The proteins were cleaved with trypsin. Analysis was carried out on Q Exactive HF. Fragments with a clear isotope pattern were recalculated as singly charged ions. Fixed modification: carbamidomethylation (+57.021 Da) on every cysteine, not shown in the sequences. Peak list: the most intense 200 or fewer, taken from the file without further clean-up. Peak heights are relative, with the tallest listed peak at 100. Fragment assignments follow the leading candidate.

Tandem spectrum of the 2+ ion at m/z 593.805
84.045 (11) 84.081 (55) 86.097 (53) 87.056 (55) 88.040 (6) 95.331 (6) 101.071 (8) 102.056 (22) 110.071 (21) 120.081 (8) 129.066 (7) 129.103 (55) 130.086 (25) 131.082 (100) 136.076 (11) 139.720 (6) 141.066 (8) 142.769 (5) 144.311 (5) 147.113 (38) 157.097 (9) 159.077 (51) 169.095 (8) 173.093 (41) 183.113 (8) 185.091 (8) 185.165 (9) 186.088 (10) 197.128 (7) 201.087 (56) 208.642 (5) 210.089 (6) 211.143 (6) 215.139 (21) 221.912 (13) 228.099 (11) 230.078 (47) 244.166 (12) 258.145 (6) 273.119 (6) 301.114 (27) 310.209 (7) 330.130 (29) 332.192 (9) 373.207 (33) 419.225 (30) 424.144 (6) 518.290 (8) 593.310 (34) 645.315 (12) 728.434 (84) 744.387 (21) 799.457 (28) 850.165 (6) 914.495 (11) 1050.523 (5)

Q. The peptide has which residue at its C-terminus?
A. K (lysine).

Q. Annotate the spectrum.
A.
* 147.113 = y1 +K
* 332.192 = y3 +GQ
* 419.225 = y4 +S
* 518.290 = y5 +V
* 728.434 = y7 +PL
* 799.457 = y8 +A
* 914.495 = y9 +D
* 159.077 = b2 +SA
* 273.119 = b3 +N
* 129.103 = y1-H2O
* 130.086 = y1-NH3
* 258.145 = y2-NH3
* 141.066 = b2-H2O
* 131.082 = a2
* 301.114 = internal AND
* 84.045 = Q-NH3 immonium
* 84.081 = K-NH3 immonium
* 86.097 = L/I immonium
* 87.056 = N immonium
* 88.040 = D immonium
* 101.071 = Q immonium

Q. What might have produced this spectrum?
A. SANDAPLVSGQK
Estimated confidence: near certain

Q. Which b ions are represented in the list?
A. b2 and b3.

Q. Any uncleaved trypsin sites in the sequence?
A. Count: 0.